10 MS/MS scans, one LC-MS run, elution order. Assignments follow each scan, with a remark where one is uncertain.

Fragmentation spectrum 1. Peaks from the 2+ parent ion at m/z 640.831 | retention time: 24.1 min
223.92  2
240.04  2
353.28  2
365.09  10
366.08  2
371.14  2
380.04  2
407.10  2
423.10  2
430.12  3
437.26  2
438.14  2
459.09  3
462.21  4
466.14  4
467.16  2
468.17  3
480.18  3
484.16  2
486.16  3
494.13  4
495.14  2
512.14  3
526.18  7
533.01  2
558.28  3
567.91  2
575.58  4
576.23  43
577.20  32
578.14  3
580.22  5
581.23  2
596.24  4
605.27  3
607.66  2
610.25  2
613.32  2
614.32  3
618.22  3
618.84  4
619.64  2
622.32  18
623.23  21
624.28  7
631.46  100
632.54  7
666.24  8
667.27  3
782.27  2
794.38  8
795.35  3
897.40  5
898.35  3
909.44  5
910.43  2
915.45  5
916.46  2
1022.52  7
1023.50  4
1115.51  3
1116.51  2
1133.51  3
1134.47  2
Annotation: y3 +FAK 365.09 | y4 +D 480.18 | y6 +GE 666.24 | y7 +K 794.38 | y8 +D 909.44 | y9 +L 1022.52 | y10(2+) +K 576.23 | b3 +EKL 371.14 | b4 +D 486.16 | b5 +K 614.32 | b8 +GED 915.45 | b10 +FA 1133.51 | y4-18 462.21 | b4-18 468.17 | b5-18 596.24 | b8-18 897.40 | b10-18 1115.51 | p-18(2+) 631.46 | y3 13C 366.08 | y6 13C 667.27 | y7 13C 795.35 | y8 13C 910.43 | b8 13C 916.46 | y9 13C 1023.50 | b10 13C 1134.47
Best match: EKLDKGEDFAK isolated at M+1
Match confidence: very strong
Alternatives: n/a
Share of listed intensity explained: 58%
Protein match: Foldase protein PrsA (prsA, A0A7V9Z672)
Order taken from the database: G6-E7, F9-A10

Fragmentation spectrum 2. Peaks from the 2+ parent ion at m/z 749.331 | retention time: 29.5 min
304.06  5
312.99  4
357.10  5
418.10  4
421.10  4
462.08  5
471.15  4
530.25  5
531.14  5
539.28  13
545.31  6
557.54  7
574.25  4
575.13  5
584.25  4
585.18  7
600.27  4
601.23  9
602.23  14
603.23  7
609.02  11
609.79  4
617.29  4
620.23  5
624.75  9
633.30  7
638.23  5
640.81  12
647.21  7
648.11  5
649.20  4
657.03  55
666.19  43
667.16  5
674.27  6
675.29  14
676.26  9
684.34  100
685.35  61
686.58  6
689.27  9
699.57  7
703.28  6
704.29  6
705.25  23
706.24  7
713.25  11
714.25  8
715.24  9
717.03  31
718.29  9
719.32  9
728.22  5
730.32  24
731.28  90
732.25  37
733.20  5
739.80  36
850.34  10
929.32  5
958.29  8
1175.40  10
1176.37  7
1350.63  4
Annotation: y5 539.28 | y8 +M(ox)QD 929.32 | y10 +DM 1175.40 | y11(2+) +H 657.03 | y12(2+) +L 713.25 | b6 715.24 | b8 +QD 958.29 | b12 1350.63 | b3-18 304.06 | p-18(2+) 739.80 | y10 13C 1176.37
Best match: ALHDMM(ox)QDGTYAK isolated at M+1
Match confidence: weak
Alternatives: ALHDM(ox)MQDGTYAK isolated at M+1, weak
Positional isomers that this scan does not fully resolve.
Protein match: Cystine transport system substrate-binding protein (HNR31_001543, A0A7V9Z645)

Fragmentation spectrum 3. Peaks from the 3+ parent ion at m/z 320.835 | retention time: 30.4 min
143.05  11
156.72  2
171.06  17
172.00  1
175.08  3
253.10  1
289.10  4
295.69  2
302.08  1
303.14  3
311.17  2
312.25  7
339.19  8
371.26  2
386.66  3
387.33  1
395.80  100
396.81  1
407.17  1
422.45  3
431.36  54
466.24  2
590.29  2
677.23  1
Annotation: y1 +R 175.08 | y2 +H 312.25 | y4 +YD 590.29 | y5(2+) +S 339.19 | y6(2+) +L 395.80 | y7(2+) +A 431.36 | b2 +VA 171.06 | b4 +LS 371.26 | y6-18(2+) 386.66 | a2 or b3(2+) 143.05
Best match: VALSYDHR
Match confidence: very strong
Alternatives: n/a
Share of listed intensity explained: 89%
Protein match: Dihydrolipoyllysine-residue succinyltransferase component of 2-oxoglutarate dehydrogenase complex (HNR31_002983, A0A7W0BZM2)
Order taken from the database: Y5-D6

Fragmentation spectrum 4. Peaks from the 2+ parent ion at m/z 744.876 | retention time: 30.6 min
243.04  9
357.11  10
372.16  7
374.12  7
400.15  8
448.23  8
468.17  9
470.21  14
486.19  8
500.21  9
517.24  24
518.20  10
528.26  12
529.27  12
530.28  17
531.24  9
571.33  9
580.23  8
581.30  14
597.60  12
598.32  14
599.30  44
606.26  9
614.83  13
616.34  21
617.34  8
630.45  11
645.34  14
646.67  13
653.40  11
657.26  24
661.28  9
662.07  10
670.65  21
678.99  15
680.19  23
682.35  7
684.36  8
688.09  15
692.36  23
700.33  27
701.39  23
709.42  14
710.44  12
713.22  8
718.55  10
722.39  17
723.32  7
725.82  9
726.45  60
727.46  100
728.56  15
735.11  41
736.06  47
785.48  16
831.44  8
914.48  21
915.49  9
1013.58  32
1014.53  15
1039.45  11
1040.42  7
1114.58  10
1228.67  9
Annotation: y3 +NQL 374.12 | y7 831.44 | b3 +RNE 400.15 | b4 +Q 528.26 | b5 +E 657.26 | b6 +K 785.48 | b7 +E 914.48 | b8 +V 1013.58 | b9 +T 1114.58 | b10 +N 1228.67 | a3 372.16 | a4 500.21 | a2 or y2-17 243.04 | p-18(2+) 735.11 | b7 13C 915.49 | b8 13C 1014.53
Best match: RNEQEKEVTNQL isolated at M+1
Match confidence: very strong
Alternatives: n/a
Share of listed intensity explained: 23%
Protein match: MarR family protease production transcriptional regulator HPr (HNR31_001571, A0A7V9Z6E7)
Order taken from the database: R1-E3, Q11-L12

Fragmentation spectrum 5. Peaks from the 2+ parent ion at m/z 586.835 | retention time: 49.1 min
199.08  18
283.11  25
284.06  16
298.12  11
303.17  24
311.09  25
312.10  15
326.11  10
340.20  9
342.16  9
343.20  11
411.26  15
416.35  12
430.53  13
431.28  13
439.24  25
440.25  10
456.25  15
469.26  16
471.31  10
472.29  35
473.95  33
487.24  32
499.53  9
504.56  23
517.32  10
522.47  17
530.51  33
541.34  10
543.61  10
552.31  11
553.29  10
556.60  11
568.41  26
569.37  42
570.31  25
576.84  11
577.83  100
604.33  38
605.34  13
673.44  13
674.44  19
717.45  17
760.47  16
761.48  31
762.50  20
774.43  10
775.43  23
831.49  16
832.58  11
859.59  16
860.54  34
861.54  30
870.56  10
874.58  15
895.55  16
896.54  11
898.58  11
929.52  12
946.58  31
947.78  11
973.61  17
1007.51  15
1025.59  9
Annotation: y2 +RK 303.17 | y4 +VD 517.32 | y5 +S 604.33 | y6 +L 717.45 | y7 +N 831.49 | y7(2+) 416.35 | y8 +N(deam) 946.58 | y8(2+) 473.95 | y9(2+) +L 530.51 | b3 +ILN(deam) 342.16 | b4 +N 456.25 | b5 +L 569.37 | b8 +SVD 870.56 | y8-17 929.52 | b4-17 439.24 | b5-17 552.31 | p-18(2+) 577.83 | b4-17 13C 440.25 | y5 13C 605.34 | y7 13C 832.58 | y8 13C 947.78
Best match: ILN(deam)NLSVDRK
Match confidence: strong
Alternatives: n/a
Share of listed intensity explained: 40%
Protein match: Large ribosomal subunit protein uL4 (rplD, A0A7V9Z9Y2)
Order taken from the database: V7-D8, R9-K10

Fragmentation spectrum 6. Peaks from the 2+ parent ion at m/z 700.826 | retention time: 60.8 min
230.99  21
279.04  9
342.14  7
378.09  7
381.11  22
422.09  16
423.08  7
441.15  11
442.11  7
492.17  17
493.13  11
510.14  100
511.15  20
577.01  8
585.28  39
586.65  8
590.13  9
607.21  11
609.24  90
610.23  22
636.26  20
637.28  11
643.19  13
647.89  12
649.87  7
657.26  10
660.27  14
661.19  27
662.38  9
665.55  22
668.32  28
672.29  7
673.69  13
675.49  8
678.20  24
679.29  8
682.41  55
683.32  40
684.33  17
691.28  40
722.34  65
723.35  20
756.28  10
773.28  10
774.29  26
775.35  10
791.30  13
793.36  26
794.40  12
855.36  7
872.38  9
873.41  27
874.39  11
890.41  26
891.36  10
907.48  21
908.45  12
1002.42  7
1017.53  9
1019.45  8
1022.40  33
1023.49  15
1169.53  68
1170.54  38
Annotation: y3 +M(ox)SK 381.11 | y4 +E 510.14 | y5 +V 609.24 | y6 +L 722.34 | y7 +A 793.36 | y8 +N 907.48 | y9 +D 1022.40 | y10 +F 1169.53 | y10(2+) 585.28 | y11(2+) +E 649.87 | b2 +TE 230.99 | b3 +F 378.09 | b5 +DN 607.21 | b6 +A 678.20 | b7 +L 791.30 | b8 +V 890.41 | b9 +E 1019.45 | y4-18 492.17 | b5-17 590.13 | b6-18 660.27 | b6-17 661.19 | b7-18 773.28 | b7-17 774.29 | b8-18 872.38 | b8-17 873.41 | b9-17 1002.42 | p-18(2+) 691.28 | y4 13C 511.15 | y5 13C 610.23 | b6-17 13C 662.38 | b6 13C 679.29 | y6 13C 723.35 | y7 13C 794.40 | b8-17 13C 874.39 | b8 13C 891.36 | y8 13C 908.45 | y9 13C 1023.49 | y10 13C 1170.54
Best match: TEFDNALVEM(ox)SK isolated at M+1
Match confidence: very strong
Alternatives: n/a
Share of listed intensity explained: 71%
Protein match: Methionine--tRNA ligase (metG, A0A7V9Z9S7)
Order taken from the database: M10-K12

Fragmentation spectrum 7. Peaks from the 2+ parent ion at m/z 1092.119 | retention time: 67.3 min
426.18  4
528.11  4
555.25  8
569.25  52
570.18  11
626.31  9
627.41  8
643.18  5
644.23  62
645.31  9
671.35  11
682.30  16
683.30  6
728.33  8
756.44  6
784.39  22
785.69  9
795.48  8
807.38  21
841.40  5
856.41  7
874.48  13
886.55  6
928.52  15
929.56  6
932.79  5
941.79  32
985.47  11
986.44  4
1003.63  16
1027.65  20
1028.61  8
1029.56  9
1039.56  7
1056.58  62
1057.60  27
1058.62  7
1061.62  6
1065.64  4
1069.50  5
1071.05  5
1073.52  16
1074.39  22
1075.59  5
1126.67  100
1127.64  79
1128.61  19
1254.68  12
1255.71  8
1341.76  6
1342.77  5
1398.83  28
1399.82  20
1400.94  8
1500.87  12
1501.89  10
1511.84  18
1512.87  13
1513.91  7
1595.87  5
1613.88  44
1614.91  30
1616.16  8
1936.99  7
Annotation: y5 569.25 | y6 +L 682.30 | y7 +I 795.48 | y9 +PH 1029.56 | y10 +P 1126.67 | y11 +K 1254.68 | y12 +S 1341.76 | y13 +G 1398.83 | y14 +I 1511.84 | y18(2+) 941.79 | y20(2+) +GD 1027.65 | b7 671.35 | b8 +I 784.39 | b9 +G 841.40 | b10 +S 928.52 | b11 +K 1056.58 | b13(2+) +PP 626.31 | b15 +HI 1500.87 | b16 +L 1613.88 | b16(2+) 807.38 | b19 +PPE 1936.99 | b6-17 555.25 | b11-17 1039.56 | b16-18 1595.87 | y5 13C 570.18 | y6 13C 683.30 | b10 13C 929.56 | b11 13C 1057.60 | y10 13C 1127.64 | y11 13C 1255.71 | y12 13C 1342.77 | y13 13C 1399.82 | b15 13C 1501.89 | y14 13C 1512.87 | b16 13C 1614.91
Best match: KGDITGVIGSKPPHILPPEAR isolated at M+1
Match confidence: very strong
Alternatives: n/a
Share of listed intensity explained: 71%
Protein match: Endoglucanase (HNR31_000514, A0A7V9Z474)
Order taken from the database: G2-D3, I4-V7, P17-E19, A20-R21

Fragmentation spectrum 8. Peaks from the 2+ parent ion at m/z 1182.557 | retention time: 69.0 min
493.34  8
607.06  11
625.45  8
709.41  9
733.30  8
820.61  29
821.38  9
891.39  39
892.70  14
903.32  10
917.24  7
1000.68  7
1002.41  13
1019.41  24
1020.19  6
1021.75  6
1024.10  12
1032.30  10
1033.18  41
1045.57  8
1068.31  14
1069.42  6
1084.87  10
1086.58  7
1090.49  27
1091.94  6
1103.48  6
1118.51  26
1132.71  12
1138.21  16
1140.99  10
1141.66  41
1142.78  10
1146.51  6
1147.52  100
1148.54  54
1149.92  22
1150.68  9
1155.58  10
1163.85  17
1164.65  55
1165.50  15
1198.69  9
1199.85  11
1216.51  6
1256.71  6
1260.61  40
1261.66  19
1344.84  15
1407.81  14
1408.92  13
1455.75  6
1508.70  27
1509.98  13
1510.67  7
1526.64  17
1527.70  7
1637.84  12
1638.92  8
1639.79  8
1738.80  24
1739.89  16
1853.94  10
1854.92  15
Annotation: y6 733.30 | y8 +AS 891.39 | y9 +Q 1019.41 | y10 +A 1090.49 | y11 +G 1147.52 | y12 +I 1260.61 | y13 +M(ox) 1407.81 | y14 +T 1508.70 | y15 +E 1637.84 | y16 +T 1738.80 | y17 +D 1853.94 | y21(2+) 1118.51 | b6 625.45 | b10 1103.48 | b11 +I 1216.51 | y9-17 1002.41 | b5-17 493.34 | b7-17 709.41 | b10-17 1086.58 | b14-17 1455.75 | b15-17 1526.64 | y11 13C 1148.54 | y12 13C 1261.66 | y13 13C 1408.92 | b15-17 13C 1527.70 | y15 13C 1638.92 | y16 13C 1739.89
Best match: QGNPLDTETM(ox)IGAQASSEQLEK isolated at M+1
Match confidence: very strong
Alternatives: n/a
Share of listed intensity explained: 52%
Protein match: Putative aldehyde dehydrogenase AldA (HNR31_001308, A0A7W0BY09)
Order taken from the database: G2-L5, A15-S16, S17-K22

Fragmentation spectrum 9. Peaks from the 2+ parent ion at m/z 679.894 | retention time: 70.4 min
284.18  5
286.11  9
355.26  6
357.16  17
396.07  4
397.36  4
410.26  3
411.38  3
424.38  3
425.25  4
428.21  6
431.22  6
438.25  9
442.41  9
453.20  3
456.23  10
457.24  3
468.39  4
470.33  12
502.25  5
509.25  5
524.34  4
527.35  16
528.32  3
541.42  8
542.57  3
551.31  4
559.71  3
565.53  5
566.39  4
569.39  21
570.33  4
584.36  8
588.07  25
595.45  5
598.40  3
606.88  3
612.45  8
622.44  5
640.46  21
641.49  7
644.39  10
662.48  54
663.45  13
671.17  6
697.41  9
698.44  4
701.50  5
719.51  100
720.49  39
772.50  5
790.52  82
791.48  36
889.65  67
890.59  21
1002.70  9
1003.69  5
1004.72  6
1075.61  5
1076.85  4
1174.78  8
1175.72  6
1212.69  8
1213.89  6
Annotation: y2 +HK 284.18 | y3 +A 355.26 | y4 +L 468.39 | y5 +P 565.53 | y6 +P 662.48 | y7 +G 719.51 | y8 +A 790.52 | y9 +V 889.65 | y10 +I 1002.70 | y12 +GD 1174.78 | y12(2+) 588.07 | b4 357.16 | b5 +I 470.33 | b6 +V 569.39 | b7 +A 640.46 | b8 +G 697.41 | b11 +PPL 1004.72 | b12 +A 1075.61 | b13 +H 1212.69 | y7-18 701.50 | y8-18 772.50 | b6-18 551.31 | b7-18 622.44 | a5 442.41 | a6 541.42 | a7 612.45 | y6-18 or y13(2+) 644.39 | b6 13C 570.33 | b7 13C 641.49 | y6 13C 663.45 | b8 13C 698.44 | y7 13C 720.49 | y8 13C 791.48 | y9 13C 890.59 | y10 13C 1003.69 | y12 13C 1175.72 | b13 13C 1213.89
Best match: AIGDIVAGPPLAHK
Match confidence: very strong
Alternatives: n/a
Share of listed intensity explained: 82%
Protein match: Dihydrolipoyl dehydrogenase (HNR31_000918, A0A7W0BXL3)
Order taken from the database: A1-I2, G3-D4

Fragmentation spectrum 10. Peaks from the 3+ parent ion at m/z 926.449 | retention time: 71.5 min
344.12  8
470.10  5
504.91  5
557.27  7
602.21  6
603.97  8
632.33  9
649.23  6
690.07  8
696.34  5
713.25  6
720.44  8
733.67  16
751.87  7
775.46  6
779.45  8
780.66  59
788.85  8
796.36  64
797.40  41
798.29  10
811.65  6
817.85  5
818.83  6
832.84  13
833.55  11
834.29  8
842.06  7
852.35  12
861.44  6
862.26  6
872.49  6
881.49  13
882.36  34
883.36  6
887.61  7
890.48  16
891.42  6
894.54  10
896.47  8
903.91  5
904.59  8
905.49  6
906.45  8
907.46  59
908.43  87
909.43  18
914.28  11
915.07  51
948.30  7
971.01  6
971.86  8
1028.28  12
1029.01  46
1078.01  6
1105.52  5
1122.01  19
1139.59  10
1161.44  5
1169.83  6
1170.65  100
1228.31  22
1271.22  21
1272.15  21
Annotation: y5 557.27 | y9(2+) 504.91 | y10 +P 1105.52 | y13(2+) +GDT 690.07 | y14(2+) +S 733.67 | y16(2+) +AQ 832.84 | y17(2+) +Y 914.28 | y18(2+) +I 971.01 | y19(2+) +D 1029.01 | y20(2+) +V 1078.01 | y21(2+) +S 1122.01 | y22(3+) +P 780.66 | y24(2+) +SD 1271.22 | b7 720.44 | b9 +DI 948.30
Best match: AYSDPSVDIYAQSGDTPHNTVTPIAR isolated at M+2
Match confidence: very strong
Alternatives: n/a
Share of listed intensity explained: 23%
Protein match: Galactose-1-phosphate uridylyltransferase (galT, A0A7W0BZ01)
Order taken from the database: A1-Y2, S3-D4, A11-Q12, G14-T16, H18-V21, T22-R26

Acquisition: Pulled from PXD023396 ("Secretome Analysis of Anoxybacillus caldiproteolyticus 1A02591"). Derived from Thermaerobacillus caldiproteolyticus. Experimental condition: strain: 1A02591; material: culture supernatant (secretome); medium: casein medium (0.3% casein, 0.2% yeast extract, artificial seawater, pH 7.5); time: 12 h growth at 55°C; extract: TCA/acetone precipitated proteins, trypsin digest; genome: JAEILW000000000. Digest: trypsin. Mass spectrometer: LTQ Orbitrap Elite. Fragmentation method: CID. Fragment m/z values are accurate only to about 0.5.